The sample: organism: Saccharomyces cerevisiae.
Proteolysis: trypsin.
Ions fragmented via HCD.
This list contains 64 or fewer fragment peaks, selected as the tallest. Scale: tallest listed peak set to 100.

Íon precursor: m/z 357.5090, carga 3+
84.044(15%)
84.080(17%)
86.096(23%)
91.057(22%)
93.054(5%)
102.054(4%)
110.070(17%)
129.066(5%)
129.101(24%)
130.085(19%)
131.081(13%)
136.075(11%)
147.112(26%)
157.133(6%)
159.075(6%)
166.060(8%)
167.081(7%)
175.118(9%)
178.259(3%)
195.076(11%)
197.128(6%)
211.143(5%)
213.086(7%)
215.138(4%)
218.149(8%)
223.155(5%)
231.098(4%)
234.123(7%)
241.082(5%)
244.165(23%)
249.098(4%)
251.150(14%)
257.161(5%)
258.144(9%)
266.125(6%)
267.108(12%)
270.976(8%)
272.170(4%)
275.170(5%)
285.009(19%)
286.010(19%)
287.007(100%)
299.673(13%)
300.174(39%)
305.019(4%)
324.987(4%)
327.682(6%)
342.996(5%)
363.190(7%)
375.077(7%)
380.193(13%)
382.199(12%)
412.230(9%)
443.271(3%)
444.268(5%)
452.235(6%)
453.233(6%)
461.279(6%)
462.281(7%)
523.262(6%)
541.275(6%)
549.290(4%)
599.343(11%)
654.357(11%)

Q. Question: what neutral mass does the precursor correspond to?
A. Multiplying (m/z − 1.00728) by 3 gives a neutral mass of 1069.505 Da.

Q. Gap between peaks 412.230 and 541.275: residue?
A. The difference is 129.045, which corresponds to glutamate (E), residue mass 129.043.

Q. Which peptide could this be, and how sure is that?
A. EESALEHQK (0.99)

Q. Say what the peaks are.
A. Imm-E-H2O = 84.044; Imm-K-NH3 = 84.080; Imm-L/I = 86.096; a1 = 102.054; Imm-H = 110.070; y1-H2O = 129.101; y1-NH3 = 130.085; y1 = 147.112; a2 = 231.098; b2-H2O = 241.082; y2-H2O = 257.161; y2-NH3 = 258.144; y2 = 275.170; y5^2 = 327.682; internal LEH = 380.193; y3 = 412.230; y4-H2O = 523.262; y4 = 541.275; y5 = 654.357

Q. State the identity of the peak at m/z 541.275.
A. m/z 541.275 is identified as y4, representing the last 4 residues (EHQK), charge 1+.

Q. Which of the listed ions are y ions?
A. y1, y2, y3, y4 and y5.

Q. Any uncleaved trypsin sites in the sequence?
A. None.

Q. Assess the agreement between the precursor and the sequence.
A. m/z (calc) = 357.5086; error = +1.1 ppm.